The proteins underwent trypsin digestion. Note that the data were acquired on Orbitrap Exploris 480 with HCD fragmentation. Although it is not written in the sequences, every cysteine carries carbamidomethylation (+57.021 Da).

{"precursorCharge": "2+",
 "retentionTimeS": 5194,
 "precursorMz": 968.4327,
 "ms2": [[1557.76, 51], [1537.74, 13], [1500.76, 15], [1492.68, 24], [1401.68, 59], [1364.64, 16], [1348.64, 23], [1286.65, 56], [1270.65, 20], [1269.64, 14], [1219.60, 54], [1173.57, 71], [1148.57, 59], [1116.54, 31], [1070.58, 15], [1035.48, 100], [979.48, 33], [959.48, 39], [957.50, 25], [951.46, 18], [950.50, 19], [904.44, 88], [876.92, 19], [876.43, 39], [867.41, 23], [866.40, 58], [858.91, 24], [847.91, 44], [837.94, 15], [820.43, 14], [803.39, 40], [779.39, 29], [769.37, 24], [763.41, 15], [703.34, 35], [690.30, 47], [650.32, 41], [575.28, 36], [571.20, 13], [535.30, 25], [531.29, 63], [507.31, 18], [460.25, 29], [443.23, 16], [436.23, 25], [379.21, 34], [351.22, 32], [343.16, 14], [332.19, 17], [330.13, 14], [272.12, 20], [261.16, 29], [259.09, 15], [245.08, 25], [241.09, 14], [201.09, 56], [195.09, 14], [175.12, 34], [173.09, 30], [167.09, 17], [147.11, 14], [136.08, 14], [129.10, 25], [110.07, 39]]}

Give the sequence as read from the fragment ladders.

With a charge of 2+, the precursor at m/z 968.4327 amounts to 1934.851 Da as a neutral molecule.

y series, read from the C-terminus, beginning at water plus a proton (19.018):
y1 147.11: +128.09 = K
y2 261.16: +114.05 = N
y3 332.19: +71.03 = A
y4 460.25: +128.06 = Q
y5 575.28: +115.03 = D
y6 690.30: +115.02 = D
y7 803.39: +113.09 = L/I
y8 904.44: +101.05 = T
y9 1035.48: +131.04 = M
y10 1148.57: +113.09 = L/I
y11 1219.60: +71.03 = A
y12 1348.64: +129.04 = E
y14 1492.68: +144.04 = a gap (could be G + S, in either order)
Going from the last y ion to the whole peptide (MH+): 443.18 = a gap, left open

b ladder from the N-terminus, baseline proton = 1.007:
b2 201.09: +200.08 = a gap (could be A + E, in either order)
b3 330.13: +129.04 = E

Between the cleavages of b 330.13 and y 1492.68, by the precursor mass: 114.06 = N

Combined: <200.08>EN<144.04>EALMTLDDQANK. These steps give only the mass of each gap. Any L could be I.

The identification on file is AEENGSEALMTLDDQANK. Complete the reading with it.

AE weighs 200.080, for the gap of 200.08.
GS weighs 144.053, for the gap of 144.04.
Peptide mass: 1934.853 Da (calculated).

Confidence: 0.99
Annotated peaks: {"y1-H2O": 129.10, "y1": 147.11, "a2": 173.09, "b2": 201.09, "y2": 261.16, "b3": 330.13, "y3": 332.19, "y4-NH3": 443.23, "y4": 460.25, "b6-NH3": 571.20, "y5": 575.28, "y6": 690.30, "y7": 803.39, "y8": 904.44, "y9": 1035.48, "y10": 1148.57, "y11": 1219.60, "y12": 1348.64, "y14": 1492.68}